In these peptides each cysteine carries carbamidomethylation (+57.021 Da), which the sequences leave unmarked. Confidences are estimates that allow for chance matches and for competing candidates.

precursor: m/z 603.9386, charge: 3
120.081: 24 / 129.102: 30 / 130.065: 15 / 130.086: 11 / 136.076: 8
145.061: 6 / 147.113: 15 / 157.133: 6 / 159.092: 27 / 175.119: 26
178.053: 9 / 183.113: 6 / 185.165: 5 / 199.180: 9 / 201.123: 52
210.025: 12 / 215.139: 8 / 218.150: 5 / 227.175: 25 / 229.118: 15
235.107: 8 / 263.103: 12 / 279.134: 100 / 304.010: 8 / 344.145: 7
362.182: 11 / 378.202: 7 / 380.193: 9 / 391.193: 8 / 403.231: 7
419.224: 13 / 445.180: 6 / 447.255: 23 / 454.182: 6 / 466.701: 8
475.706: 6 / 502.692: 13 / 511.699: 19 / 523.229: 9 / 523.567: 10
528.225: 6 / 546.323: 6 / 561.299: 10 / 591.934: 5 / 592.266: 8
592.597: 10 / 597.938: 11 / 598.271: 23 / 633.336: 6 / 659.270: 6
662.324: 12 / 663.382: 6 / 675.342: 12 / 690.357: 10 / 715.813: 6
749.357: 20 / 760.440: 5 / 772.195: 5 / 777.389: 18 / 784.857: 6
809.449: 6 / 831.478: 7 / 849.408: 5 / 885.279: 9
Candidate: ELHIFDNDLNGISER plus a calcium ion in place of two protons (+37.947 Da), site not determined (confidence 0.90)
Protein: NACHT, LRR and PYD domains-containing protein 11 (NLRP11, P59045); Residues: 637-651; Measured neutral mass: 1808.794 Da
Ions assigned:
120.081: 24 (imm. F) / 129.102: 30 (none) / 130.065: 15 (none) / 130.086: 11 (none) / 136.076: 8 (none)
145.061: 6 (none) / 147.113: 15 (none) / 157.133: 6 (none) / 159.092: 27 (none) / 175.119: 26 (y1)
178.053: 9 (none) / 183.113: 6 (none) / 185.165: 5 (none) / 199.180: 9 (none) / 201.123: 52 (none)
210.025: 12 (none) / 215.139: 8 (a2) / 218.150: 5 (none) / 227.175: 25 (none) / 229.118: 15 (none)
235.107: 8 (none) / 263.103: 12 (none) / 279.134: 100 (none) / 304.010: 8 (none) / 344.145: 7 (none)
362.182: 11 (b3-H2O) / 378.202: 7 (none) / 380.193: 9 (b3) / 391.193: 8 (y3) / 403.231: 7 (none)
419.224: 13 (none) / 445.180: 6 (b7-H2O++) / 447.255: 23 (none) / 454.182: 6 (b7++) / 466.701: 8 (none)
475.706: 6 (none) / 502.692: 13 (b8-H2O++) / 511.699: 19 (b8++) / 523.229: 9 (y13+++) / 523.567: 10 (y13+++ M+1)
528.225: 6 (none) / 546.323: 6 (none) / 561.299: 10 (y5) / 591.934: 5 (none) / 592.266: 8 (none)
592.597: 10 (none) / 597.938: 11 (parent-H2O+++) / 598.271: 23 (parent-NH3+++) / 633.336: 6 (none) / 659.270: 6 (y11++)
662.324: 12 (none) / 663.382: 6 (none) / 675.342: 12 (y6) / 690.357: 10 (none) / 715.813: 6 (y12++)
749.357: 20 (none) / 760.440: 5 (none) / 772.195: 5 (none) / 777.389: 18 (none) / 784.857: 6 (none)
809.449: 6 (none) / 831.478: 7 (none) / 849.408: 5 (none) / 885.279: 9 (none)

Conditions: Taxonomy: Homo sapiens. Sample conditions: material: oocyte (single cell); time: germinal vesicle stage; treatment: none (immature). Protease for the digest: trypsin. The instrument in this experiment was Q Exactive HF; ions were fragmented by HCD.